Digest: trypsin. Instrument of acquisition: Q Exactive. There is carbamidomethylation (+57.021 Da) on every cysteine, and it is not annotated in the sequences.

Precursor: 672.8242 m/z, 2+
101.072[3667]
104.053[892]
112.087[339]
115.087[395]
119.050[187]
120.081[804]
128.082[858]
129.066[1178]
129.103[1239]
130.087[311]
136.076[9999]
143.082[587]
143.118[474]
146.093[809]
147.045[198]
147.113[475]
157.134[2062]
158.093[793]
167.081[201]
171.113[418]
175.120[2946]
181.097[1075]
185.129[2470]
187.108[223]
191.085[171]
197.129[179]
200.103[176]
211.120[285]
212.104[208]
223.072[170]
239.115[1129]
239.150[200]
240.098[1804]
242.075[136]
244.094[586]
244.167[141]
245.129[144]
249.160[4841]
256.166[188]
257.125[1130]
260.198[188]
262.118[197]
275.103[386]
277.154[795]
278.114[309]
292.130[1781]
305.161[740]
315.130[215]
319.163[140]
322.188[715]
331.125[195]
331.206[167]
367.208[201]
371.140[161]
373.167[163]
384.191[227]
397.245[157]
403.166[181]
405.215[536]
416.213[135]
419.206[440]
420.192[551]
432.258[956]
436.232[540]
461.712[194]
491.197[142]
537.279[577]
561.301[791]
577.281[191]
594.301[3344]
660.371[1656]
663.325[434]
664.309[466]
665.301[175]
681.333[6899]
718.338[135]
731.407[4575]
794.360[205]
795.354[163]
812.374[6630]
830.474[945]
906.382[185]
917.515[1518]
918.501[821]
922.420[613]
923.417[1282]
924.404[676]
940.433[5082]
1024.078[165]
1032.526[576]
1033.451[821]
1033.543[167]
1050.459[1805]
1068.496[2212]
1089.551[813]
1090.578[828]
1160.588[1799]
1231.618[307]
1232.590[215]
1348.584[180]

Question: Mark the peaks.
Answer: y(1) (175.12), y(2) (322.19), y(3) (436.23), y(4) (537.28), y(5) (594.30), y(6) (681.33), y(7) (812.37), y(8) (940.43), y(9) (1068.50), b(2) (277.15), b(3) (405.22), b(5) (664.31), y(1)-NH3 (158.09), y(2)-NH3 (305.16), y(3)-NH3 (419.21), y(6)-H2O (663.33), y(7)-H2O (794.36), y(7)-NH3 (795.35), y(8)-H2O (922.42), y(8)-H2O²⁺ (461.71), a(2) (249.16), int(QQ) (257.13), int(NF) (262.12), int(YQ) (292.13), int(YQQ) (420.19), immonium Q (101.07), immonium M (104.05), immonium R-NH3 (112.09), immonium F (120.08), immonium Y (136.08)

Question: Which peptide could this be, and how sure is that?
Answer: LYQQMSGTNFR (secure, 99%)
Likely interfering peptide: LAAGDSVAVETGVR, 2+, precursor 672.86. Ions: b(2) (185.13), b(3) (256.17), y(4) (432.26), y(5) (561.30), y(6) (660.37), y(7) (731.41), y(8) (830.47), y(11) (1089.55), y(12) (1160.59)